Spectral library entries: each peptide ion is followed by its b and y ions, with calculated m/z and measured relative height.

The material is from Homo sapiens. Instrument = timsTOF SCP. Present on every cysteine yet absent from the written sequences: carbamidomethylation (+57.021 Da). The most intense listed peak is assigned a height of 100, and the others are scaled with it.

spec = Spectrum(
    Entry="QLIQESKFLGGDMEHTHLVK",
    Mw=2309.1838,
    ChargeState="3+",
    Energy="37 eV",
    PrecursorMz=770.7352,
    peaks=[(242.150,100,"b2"),(555.274,99,"y9 2+"),(1035.028,96,"y18 2+"),(827.462,89,"b7"),(497.761,85,"y8 2+"),(734.431,84,"y6"),(355.234,82,"b3"),(978.486,79,"y17 2+"),(367.719,76,"y6 2+"),(612.296,71,"y11 2+"),(359.265,65,"y3"),(496.324,65,"y4"),(742.372,65,"y13 2+"),(246.181,63,"y2"),(583.785,58,"y10 2+"),(914.457,55,"y16 2+"),(857.417,54,"b15 2+"),(487.769,50,"b8 2+"),(544.311,47,"b9 2+"),(849.935,47,"y15 2+"),(601.332,46,"b11 2+"),(1109.541,46,"y9"),(1166.562,39,"y10"),(483.293,38,"b4"),(994.514,38,"y8"),(974.531,27,"b8"),(597.372,24,"y5"),(668.838,23,"y12 2+"),(1483.736,21,"y13"),(863.473,10,"y7")]
)

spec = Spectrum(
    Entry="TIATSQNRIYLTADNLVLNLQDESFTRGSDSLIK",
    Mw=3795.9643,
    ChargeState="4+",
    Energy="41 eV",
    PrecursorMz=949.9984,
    peaks=[(387.224,100,"b4"),(905.453,93,"y16 2+"),(460.313,91,"y4"),(488.775,85,"y9 2+"),(1011.529,75,"y18 2+"),(681.872,70,"b12 2+"),(493.275,65,"b9 2+"),(631.349,61,"b11 2+"),(602.314,59,"b6"),(888.468,58,"b16 2+"),(1148.606,56,"b10"),(670.346,55,"y12 2+"),(436.733,51,"b8 2+"),(872.458,47,"b8"),(716.357,46,"b7"),(260.197,45,"y2"),(938.002,45,"b17 2+"),(961.995,40,"y17 2+"),(774.904,39,"b14 2+"),(286.176,38,"b3"),(1125.092,37,"y20 2+"),(1268.648,34,"y23 2+"),(719.393,33,"y7"),(791.889,33,"y14 2+"),(831.926,28,"b15 2+"),(1433.775,28,"b13"),(1123.611,25,"y10"),(985.543,21,"b9"),(1051.566,21,"b19 2+"),(215.139,20,"b2"),(1261.690,17,"b11"),(574.807,8,"b10 2+"),(994.544,8,"b18 2+")]
)

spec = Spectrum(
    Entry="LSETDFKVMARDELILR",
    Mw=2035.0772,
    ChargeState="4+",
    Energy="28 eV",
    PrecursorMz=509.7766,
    peaks=[(853.967,100,"y14 2+"),(493.293,91,"y8 2+"),(672.395,88,"y11 2+"),(643.414,82,"y5"),(608.348,79,"y10 2+"),(745.929,71,"y12 2+"),(761.864,71,"b13 2+"),(558.813,32,"y9 2+"),(758.441,32,"y6")]
)

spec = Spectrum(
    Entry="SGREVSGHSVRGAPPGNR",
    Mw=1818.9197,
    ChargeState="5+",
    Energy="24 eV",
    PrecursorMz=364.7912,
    peaks=[(443.236,100,"y4"),(301.162,85,"b3"),(616.305,65,"b6"),(668.347,59,"y7"),(673.326,56,"b7"),(505.778,55,"y10 2+"),(540.289,54,"y5"),(646.334,49,"y13 2+"),(346.183,39,"y3"),(529.273,32,"b5"),(611.326,29,"y6"),(810.385,19,"b8")]
)

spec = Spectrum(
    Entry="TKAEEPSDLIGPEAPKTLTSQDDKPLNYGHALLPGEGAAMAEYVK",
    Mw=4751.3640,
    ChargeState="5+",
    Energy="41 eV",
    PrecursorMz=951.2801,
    peaks=[(611.792,100,"y12 2+"),(1033.536,46,"b20 2+"),(538.287,42,"y4"),(971.468,40,"b9"),(1141.573,40,"b11"),(559.272,38,"b5"),(430.230,34,"b4"),(656.325,30,"b6"),(609.324,27,"y5"),(486.238,26,"b9 2+"),(668.334,26,"y13 2+"),(858.384,25,"b8"),(939.460,24,"y9"),(740.365,23,"y6"),(811.402,23,"y7"),(939.496,16,"b18 2+"),(1068.503,11,"y10"),(1084.552,10,"b10"),(1222.618,6,"y23 2+")]
)